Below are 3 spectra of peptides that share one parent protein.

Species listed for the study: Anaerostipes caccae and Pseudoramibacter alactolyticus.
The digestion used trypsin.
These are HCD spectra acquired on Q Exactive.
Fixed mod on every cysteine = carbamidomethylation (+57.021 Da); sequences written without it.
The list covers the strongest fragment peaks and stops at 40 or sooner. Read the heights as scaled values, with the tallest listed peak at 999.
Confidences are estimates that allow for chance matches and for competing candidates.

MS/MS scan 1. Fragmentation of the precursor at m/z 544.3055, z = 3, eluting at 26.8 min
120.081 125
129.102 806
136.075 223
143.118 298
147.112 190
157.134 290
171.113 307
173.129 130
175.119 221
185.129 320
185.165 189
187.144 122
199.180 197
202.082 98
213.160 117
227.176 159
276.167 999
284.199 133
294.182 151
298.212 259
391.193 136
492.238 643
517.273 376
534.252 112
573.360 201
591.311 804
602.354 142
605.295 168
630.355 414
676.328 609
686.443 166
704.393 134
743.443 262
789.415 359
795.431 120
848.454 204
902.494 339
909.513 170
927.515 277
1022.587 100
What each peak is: 175.119 y1 +R, 276.167 y2 +T, 391.193 y3 +D, 492.238 y4 +T, 591.311 y5 +V, 704.393 y6 +I, 848.454 y8 +GS, 927.515 b9, 1022.587 b10-18
Plausible peptides: {"IKPTLTEGSIVTDTR": "very strong, 98%"}
Probably co-isolated: AILLAAEETR (2+), giving 185.129 b2, 298.212 b3, 534.252 y4, 676.328 y6, 789.415 y7, 902.494 y8

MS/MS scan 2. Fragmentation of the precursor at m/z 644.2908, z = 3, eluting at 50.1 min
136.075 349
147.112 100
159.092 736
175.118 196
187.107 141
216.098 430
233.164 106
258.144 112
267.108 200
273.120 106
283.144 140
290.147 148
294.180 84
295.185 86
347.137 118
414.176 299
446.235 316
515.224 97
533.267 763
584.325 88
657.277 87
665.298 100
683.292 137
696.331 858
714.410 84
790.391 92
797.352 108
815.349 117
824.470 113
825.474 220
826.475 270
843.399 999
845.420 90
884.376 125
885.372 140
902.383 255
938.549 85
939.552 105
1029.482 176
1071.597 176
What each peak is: 175.118 y1 +R, 290.147 y2 +D, 446.235 y4 +GV, 533.267 y5 +S, 696.331 y6 +Y, 843.399 y7 +F, 1029.482 y8 +W, 267.108 b2 +EH, 414.176 b3 +F, 515.224 b4 +T, 815.349 b6 +WN, 902.383 b7 +S, 273.120 y2-17, 683.292 b5-18, 884.376 b7-18, 136.075 imm Y, 159.092 imm W, 885.372 b7-18 isotope
Plausible peptides: {"EHFTWNSWFYSGVDR": "very strong, 99%"}

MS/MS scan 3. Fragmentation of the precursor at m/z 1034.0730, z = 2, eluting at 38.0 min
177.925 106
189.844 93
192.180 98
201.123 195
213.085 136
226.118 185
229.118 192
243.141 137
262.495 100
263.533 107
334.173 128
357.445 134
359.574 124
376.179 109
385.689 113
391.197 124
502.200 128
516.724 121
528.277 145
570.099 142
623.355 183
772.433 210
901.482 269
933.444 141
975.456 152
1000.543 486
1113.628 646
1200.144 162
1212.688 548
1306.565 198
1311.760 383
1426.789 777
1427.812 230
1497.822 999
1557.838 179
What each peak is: 772.433 y7, 901.482 y8 +E, 1000.543 y9 +V, 1113.628 y10 +I, 1212.688 y11 +V, 1311.760 y12 +V, 1426.789 y13 +D, 1497.822 y14 +A, 229.118 b2 +EV, 623.355 b6-18, 201.123 a2
Plausible peptides: {"EVVNKADVVIVEVNTSVPR": "very strong, 99%"}

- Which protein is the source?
  Butyryl-CoA:acetate CoA-transferase (HMP0721_2252, E6MJR7, Pseudoramibacter alactolyticus).

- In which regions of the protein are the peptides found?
  EHFTWNSWFYSGVDR (74-88), EVVNKADVVIVEVNTSVPR (144-162), IKPTLTEGSIVTDTR (377-391).

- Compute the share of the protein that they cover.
  The coverage comes to 49 of 446 residues, or 11%.